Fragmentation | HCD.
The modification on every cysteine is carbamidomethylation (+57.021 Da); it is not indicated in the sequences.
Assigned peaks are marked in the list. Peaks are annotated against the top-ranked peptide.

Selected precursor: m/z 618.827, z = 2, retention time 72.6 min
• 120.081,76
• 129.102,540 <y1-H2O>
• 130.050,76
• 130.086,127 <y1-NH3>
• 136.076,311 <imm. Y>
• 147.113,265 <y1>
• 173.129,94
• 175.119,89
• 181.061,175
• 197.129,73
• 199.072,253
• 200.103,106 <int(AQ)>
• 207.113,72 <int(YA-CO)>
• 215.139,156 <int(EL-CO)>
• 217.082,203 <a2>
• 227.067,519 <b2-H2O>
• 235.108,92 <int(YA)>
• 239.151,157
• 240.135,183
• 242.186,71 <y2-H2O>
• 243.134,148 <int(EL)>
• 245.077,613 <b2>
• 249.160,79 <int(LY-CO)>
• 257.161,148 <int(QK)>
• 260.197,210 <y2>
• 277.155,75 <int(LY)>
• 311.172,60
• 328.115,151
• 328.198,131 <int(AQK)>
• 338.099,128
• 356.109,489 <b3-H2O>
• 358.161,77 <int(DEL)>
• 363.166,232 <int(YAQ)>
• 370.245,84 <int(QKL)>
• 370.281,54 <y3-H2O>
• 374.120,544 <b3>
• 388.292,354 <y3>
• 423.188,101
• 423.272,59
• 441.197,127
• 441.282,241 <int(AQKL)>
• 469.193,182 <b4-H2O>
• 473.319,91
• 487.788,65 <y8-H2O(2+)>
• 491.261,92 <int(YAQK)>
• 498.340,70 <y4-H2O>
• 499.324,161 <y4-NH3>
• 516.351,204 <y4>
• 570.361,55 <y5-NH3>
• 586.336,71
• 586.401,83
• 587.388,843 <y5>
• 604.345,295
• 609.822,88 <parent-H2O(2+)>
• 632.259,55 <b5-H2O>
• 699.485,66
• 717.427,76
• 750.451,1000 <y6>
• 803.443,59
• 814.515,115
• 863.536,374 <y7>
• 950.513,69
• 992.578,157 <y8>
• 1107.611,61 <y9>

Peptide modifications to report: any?
None to report.

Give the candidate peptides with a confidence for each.
EDELYAQKLK [99%]

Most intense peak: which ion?
It is y6 at m/z 750.451: the last 6 residues (YAQKLK), charge 1+.

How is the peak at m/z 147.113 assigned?
Ion y1 is the peak at m/z 147.113: the last residue (K), charge 1+.